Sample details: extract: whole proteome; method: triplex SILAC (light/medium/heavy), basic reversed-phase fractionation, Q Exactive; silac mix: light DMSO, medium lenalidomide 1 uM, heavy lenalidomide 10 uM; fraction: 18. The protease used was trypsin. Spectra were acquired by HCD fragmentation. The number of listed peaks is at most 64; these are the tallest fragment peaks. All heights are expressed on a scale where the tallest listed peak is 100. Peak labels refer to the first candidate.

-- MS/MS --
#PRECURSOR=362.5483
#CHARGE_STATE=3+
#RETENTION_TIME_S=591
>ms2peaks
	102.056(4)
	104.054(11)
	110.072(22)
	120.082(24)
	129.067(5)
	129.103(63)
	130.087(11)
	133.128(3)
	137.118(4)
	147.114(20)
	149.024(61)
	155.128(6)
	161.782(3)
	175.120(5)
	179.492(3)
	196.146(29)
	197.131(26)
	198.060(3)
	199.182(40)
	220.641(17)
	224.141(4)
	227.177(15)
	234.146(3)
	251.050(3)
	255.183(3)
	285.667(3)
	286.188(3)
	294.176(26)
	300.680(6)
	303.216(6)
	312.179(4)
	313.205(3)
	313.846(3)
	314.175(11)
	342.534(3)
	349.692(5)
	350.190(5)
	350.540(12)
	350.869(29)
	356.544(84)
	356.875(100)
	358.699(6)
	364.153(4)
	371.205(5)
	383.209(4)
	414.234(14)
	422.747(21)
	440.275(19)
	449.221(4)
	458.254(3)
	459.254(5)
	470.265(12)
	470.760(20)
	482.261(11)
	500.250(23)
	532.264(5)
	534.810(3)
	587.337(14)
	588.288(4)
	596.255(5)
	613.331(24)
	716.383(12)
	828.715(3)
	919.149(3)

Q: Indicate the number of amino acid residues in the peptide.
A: It has 8 residues.

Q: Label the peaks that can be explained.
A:
mz,ion
102.056,immonium E
110.072,immonium H
120.082,immonium F
129.103,y1-H2O
130.087,y1-NH3
147.114,y1
220.641,y3^2
224.141,b2-H2O
286.188,y2-NH3
294.176,y4^2
303.216,y2
349.692,y5-H2O^2
356.544,precursor-H2O^3
356.875,precursor-NH3^3
358.699,y5^2
383.209,b6-H2O^2
414.234,y6-NH3^2
422.747,y6^2
440.275,y3
470.265,b7^2
482.261,b4-NH3
716.383,y5

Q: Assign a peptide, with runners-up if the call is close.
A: QIKEFHRK, probability 0.99

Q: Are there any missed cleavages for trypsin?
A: The chain stayed uncut after K3 and R7, which makes 2.

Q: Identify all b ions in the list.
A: b7.

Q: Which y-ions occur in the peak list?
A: y1, y2, y3, y4, y5 and y6.